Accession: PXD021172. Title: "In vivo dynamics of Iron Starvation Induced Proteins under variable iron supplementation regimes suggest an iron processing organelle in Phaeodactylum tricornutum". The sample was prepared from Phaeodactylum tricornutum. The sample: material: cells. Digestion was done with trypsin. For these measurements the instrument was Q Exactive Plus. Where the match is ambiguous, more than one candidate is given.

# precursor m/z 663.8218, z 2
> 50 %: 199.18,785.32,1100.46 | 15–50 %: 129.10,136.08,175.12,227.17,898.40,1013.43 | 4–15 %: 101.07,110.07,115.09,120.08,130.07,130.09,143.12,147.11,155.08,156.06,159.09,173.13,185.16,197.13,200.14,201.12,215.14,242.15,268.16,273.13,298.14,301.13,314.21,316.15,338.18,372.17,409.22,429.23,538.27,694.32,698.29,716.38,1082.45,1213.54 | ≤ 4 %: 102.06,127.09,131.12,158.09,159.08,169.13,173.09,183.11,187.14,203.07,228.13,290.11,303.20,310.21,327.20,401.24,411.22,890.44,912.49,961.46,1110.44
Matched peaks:
175.12 y_1+
338.18 y_2+
409.22 y_3+
538.27 y_4+
698.29 y_5+
785.32 y_6+
898.40 y_7+
1013.43 y_8+
1100.46 y_9+
1213.54 y_10+
227.17 b_2+
314.21 b_3+
429.23 b_4+
158.09 y_1-NH3+
1082.45 y_9-H2O+
411.22 b_4-H2O+
199.18 a_2+
401.24 a_4+
173.13 int. LS-CO
183.11 int. LS-H2O
201.12 int. LS
203.07 int. SD
298.14 int. LSD-H2O
316.15 int. LSD
102.06 imm. E
136.08 imm. Y
Suggested sequence: ILSDISC(cam)EAYR
Confidence: confident
Modifications: carbamidomethylation on C7
Calculated mass: 1325.6286 Da
Share of listed intensity explained: 70%
Cleavages seen: 10 of 10
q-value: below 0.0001
Observed mass: 1325.629 Da
Order taken from the database: none